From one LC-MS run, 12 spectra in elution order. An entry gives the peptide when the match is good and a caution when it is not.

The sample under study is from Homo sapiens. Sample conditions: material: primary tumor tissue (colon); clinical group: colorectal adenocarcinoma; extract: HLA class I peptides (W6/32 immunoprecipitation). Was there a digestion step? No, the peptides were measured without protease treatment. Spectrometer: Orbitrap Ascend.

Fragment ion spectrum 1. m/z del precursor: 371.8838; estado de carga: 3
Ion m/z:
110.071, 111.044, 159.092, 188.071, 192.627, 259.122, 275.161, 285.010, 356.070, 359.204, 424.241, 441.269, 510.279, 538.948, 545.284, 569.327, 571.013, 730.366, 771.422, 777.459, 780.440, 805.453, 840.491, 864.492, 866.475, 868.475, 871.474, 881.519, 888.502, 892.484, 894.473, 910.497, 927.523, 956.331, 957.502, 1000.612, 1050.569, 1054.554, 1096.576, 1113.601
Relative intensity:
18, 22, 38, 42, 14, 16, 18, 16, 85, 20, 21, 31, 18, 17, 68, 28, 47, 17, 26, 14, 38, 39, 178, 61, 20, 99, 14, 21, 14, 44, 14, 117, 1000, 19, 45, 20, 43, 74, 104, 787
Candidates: {"RRQSRRSPA": "75%", "something unlisted": "25%"}
Fragment matches: 424.241 -> b(3)-NH3, 441.269 -> b(3), 840.491 -> b(6), 910.497 -> b(7)-NH3, 927.523 -> b(7)

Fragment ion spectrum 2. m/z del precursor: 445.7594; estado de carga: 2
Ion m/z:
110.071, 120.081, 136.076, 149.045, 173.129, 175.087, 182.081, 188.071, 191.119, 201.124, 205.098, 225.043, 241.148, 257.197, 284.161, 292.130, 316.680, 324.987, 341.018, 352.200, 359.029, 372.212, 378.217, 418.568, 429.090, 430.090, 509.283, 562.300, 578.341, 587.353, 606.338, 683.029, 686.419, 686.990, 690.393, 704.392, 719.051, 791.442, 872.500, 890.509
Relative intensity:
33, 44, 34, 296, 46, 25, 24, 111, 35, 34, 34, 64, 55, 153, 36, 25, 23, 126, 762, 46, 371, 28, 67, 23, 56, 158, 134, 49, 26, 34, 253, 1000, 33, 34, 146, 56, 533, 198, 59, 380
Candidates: {"VTKKAASW": "90%"}
Modified residues: none; Intensity explained: 17%; Protein's organism: Homo sapiens
Fragment matches: 173.129 -> a(2), 201.124 -> b(2), 205.098 -> y(1), 292.130 -> y(2), 562.300 -> y(5), 686.419 -> b(7), 690.393 -> y(6), 791.442 -> y(7), 890.509 -> parent

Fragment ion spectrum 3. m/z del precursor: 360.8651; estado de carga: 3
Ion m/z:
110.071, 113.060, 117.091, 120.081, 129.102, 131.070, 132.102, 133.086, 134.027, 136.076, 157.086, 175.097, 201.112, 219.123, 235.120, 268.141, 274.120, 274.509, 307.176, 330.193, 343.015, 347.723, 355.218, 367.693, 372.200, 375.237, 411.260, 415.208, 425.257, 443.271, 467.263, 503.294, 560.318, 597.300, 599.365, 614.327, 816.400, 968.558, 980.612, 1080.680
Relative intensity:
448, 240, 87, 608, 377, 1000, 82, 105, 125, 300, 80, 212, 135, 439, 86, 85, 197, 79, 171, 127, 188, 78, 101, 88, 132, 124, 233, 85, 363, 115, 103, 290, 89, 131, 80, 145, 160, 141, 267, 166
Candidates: {"KSFSQQRSL": "90%"}
Modified residues: none; Intensity explained: 18%; Protein's organism: Homo sapiens
Fragment matches: 120.081 -> imm. F, 132.102 -> y(1), 307.176 -> y(5)-H2O^2+, 375.237 -> y(3), 503.294 -> y(4), 614.327 -> y(5)-NH3

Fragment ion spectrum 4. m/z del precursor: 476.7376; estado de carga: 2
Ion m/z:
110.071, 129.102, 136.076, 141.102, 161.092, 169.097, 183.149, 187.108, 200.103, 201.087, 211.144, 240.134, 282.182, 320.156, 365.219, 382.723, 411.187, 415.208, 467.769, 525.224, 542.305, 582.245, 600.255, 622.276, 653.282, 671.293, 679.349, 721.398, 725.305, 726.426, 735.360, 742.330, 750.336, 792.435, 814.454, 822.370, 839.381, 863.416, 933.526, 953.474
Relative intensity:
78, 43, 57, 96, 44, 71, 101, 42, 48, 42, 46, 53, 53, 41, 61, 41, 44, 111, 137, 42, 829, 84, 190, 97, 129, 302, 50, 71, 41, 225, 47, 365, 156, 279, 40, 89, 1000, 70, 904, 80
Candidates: {"LPAAGMGHQA": "99%"}
Modified residues: none; Intensity explained: 39%; Protein's organism: Homo sapiens
Fragment matches: 110.071 -> imm. H, 183.149 -> a(2), 200.103 -> y(2)-H2O, 201.087 -> y(2)-NH3, 211.144 -> b(2), 240.134 -> int(PAA), 282.182 -> b(3), 600.255 -> y(6), 671.293 -> y(7), 725.305 -> y(8)-NH3, 735.360 -> b(8), 742.330 -> y(8), 839.381 -> y(9), 863.416 -> b(9)

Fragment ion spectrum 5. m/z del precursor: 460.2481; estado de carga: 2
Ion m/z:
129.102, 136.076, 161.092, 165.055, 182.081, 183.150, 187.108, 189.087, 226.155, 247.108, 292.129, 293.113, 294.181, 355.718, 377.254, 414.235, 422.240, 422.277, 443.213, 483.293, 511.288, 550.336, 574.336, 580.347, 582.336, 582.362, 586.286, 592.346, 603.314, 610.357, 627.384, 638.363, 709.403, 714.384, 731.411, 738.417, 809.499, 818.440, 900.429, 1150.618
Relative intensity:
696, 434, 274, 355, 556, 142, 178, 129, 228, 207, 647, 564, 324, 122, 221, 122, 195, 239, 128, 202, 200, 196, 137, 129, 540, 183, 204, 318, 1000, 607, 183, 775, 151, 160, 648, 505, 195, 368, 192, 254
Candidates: {"TSKPPVQY": "99%"}
Modified residues: none; Intensity explained: 63%; Protein's organism: Homo sapiens
Fragment matches: 136.076 -> imm. Y, 161.092 -> a(2), 182.081 -> y(1), 189.087 -> b(2), 226.155 -> int(KP), 292.129 -> y(2)-H2O, 293.113 -> y(2)-NH3, 294.181 -> int(PPV), 414.235 -> b(4), 422.240 -> int(PPVQ), 422.277 -> int(KPPV), 483.293 -> a(5), 511.288 -> b(5), 582.362 -> a(6), 586.286 -> y(5)-NH3, 592.346 -> b(6)-H2O, 603.314 -> y(5), 610.357 -> b(6), 714.384 -> y(6)-NH3, 731.411 -> y(6), 738.417 -> b(7), 818.440 -> y(7)

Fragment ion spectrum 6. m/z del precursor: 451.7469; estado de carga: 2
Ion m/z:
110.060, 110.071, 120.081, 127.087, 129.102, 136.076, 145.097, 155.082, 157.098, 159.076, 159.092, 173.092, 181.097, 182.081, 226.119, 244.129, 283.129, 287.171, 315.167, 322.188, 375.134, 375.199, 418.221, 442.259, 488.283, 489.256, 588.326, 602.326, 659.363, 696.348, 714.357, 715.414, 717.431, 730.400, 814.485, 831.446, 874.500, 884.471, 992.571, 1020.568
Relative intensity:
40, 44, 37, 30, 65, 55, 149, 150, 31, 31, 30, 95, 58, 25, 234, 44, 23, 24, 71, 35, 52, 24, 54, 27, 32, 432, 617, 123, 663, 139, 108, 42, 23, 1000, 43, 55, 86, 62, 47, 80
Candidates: {"ATAAVARGW": "99%"}
Modified residues: none; Intensity explained: 73%; Protein's organism: Homo sapiens
Fragment matches: 145.097 -> a(2), 155.082 -> b(2)-H2O, 159.092 -> imm. W, 173.092 -> b(2), 226.119 -> b(3)-H2O, 244.129 -> b(3), 287.171 -> a(4), 315.167 -> b(4), 418.221 -> y(3), 489.256 -> y(4), 588.326 -> y(5), 659.363 -> y(6), 730.400 -> y(7), 831.446 -> y(8)

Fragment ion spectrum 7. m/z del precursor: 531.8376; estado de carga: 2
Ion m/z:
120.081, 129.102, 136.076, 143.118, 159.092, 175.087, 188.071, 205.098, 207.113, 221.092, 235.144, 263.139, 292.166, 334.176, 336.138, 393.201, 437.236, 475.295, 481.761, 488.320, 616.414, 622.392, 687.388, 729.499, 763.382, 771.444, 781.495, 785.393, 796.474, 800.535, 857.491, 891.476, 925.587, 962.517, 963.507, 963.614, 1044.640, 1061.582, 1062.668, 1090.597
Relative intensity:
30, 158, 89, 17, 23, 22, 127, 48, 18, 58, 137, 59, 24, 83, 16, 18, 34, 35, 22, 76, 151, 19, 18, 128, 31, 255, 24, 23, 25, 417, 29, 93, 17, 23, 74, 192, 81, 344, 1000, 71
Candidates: {"VYALKVRTI": "99%"}
Modified residues: none; Intensity explained: 52%; Protein's organism: Homo sapiens
Fragment matches: 136.076 -> imm. Y, 235.144 -> a(2), 263.139 -> b(2), 334.176 -> b(3), 488.320 -> y(4), 616.414 -> y(5), 729.499 -> y(6), 800.535 -> y(7), 1062.668 -> parent
Apparently also in the isolation window: VAKKLGEMW (2+), giving 205.098 -> y(1), 336.138 -> y(2), 763.382 -> y(6), 857.491 -> b(8), 891.476 -> y(7), 962.517 -> y(8)

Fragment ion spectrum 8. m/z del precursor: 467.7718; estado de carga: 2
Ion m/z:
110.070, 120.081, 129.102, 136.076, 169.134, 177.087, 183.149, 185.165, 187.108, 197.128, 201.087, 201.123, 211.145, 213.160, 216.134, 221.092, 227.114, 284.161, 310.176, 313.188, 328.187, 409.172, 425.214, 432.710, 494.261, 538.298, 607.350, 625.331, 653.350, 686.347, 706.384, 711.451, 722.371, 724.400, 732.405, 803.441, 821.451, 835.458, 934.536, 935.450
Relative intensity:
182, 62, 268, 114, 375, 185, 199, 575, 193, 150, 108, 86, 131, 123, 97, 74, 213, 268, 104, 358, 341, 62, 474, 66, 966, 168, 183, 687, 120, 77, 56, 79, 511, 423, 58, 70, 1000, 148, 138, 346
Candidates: {"LPVSLPTHA": "99%"}
Modified residues: none; Intensity explained: 41%; Protein's organism: Homo sapiens
Fragment matches: 110.070 -> imm. H, 183.149 -> a(2), 211.145 -> b(2), 227.114 -> y(2), 284.161 -> int(PVS), 425.214 -> y(4), 538.298 -> y(5), 625.331 -> y(6), 706.384 -> y(7)-H2O, 724.400 -> y(7), 803.441 -> y(8)-H2O, 821.451 -> y(8), 934.536 -> parent

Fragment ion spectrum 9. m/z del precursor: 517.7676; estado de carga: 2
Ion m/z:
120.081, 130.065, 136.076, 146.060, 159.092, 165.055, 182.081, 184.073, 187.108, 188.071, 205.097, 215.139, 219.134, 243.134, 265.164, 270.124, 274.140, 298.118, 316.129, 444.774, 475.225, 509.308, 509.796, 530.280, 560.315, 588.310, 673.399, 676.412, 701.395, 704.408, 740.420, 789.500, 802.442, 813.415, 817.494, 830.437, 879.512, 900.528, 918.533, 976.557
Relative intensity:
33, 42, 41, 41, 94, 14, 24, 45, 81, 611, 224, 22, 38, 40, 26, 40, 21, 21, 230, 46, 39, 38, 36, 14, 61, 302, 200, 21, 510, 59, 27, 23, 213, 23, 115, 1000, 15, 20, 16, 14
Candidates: {"RSSSGLLEW": "99%"}
Modified residues: none; Intensity explained: 66%; Protein's organism: Homo sapiens
Fragment matches: 159.092 -> imm. W, 205.097 -> y(1), 215.139 -> int(LE-CO), 243.134 -> int(LE), 316.129 -> y(2)-H2O, 475.225 -> b(5), 560.315 -> a(6), 588.310 -> b(6), 673.399 -> a(7), 701.395 -> b(7), 802.442 -> a(8), 813.415 -> b(8)-NH3, 830.437 -> b(8)

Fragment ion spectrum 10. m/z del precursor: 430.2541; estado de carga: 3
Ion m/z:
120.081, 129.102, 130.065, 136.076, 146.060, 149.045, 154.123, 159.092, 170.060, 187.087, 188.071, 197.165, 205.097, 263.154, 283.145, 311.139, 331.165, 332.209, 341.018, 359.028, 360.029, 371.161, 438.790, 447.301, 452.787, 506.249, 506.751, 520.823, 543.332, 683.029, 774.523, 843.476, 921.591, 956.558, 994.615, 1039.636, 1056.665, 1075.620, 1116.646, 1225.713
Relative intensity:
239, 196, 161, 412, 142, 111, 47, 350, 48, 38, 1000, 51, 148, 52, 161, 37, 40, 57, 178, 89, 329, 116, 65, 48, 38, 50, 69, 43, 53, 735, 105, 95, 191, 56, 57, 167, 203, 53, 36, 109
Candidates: {"KLKKIYFYW": "90%"}
Modified residues: none; Intensity explained: 25%; Protein's organism: Homo sapiens
Fragment matches: 120.081 -> imm. F, 136.076 -> imm. Y, 159.092 -> imm. W, 187.087 -> y(1)-H2O, 205.097 -> y(1), 452.787 -> b(7)-NH3^2+, 774.523 -> b(6), 921.591 -> b(7)

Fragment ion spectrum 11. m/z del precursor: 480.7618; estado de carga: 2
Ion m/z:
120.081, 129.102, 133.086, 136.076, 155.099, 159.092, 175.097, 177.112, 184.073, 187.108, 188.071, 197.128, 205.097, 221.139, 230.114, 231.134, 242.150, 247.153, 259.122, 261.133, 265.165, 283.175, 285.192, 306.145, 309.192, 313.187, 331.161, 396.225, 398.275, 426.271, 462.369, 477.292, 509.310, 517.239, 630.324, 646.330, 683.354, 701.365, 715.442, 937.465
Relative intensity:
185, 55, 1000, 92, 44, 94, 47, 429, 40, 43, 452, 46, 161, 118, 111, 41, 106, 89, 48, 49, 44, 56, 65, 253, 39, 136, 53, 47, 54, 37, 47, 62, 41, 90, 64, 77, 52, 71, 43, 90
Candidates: {"GALALTQTW": "99%"}
Modified residues: none; Intensity explained: 26%
Fragment matches: 159.092 -> imm. W, 205.097 -> y(1), 242.150 -> b(3), 285.192 -> a(4), 306.145 -> y(2), 313.187 -> b(4), 331.161 -> int(TQT), 398.275 -> a(5), 426.271 -> b(5), 509.310 -> b(6)-H2O, 517.239 -> y(4)-H2O, 630.324 -> y(5)-H2O, 701.365 -> y(6)-H2O

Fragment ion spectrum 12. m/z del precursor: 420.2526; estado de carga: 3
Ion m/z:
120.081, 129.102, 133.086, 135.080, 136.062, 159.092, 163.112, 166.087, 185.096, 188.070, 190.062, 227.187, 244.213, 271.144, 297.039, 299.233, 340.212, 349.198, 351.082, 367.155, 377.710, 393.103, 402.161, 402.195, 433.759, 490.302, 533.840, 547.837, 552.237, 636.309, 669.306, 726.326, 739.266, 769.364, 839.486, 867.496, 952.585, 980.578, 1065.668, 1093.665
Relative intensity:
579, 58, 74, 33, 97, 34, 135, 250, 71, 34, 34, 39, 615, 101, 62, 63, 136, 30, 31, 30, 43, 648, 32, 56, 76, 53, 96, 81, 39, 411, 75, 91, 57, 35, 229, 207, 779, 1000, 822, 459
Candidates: {"RTPWRGILLF": "99%"}
Modified residues: none; Intensity explained: 54%
Fragment matches: 120.081 -> imm. F, 159.092 -> imm. W, 166.087 -> y(1), 349.198 -> b(5)^2+, 377.710 -> b(6)^2+, 867.496 -> b(7), 952.585 -> a(8), 980.578 -> b(8), 1065.668 -> a(9), 1093.665 -> b(9)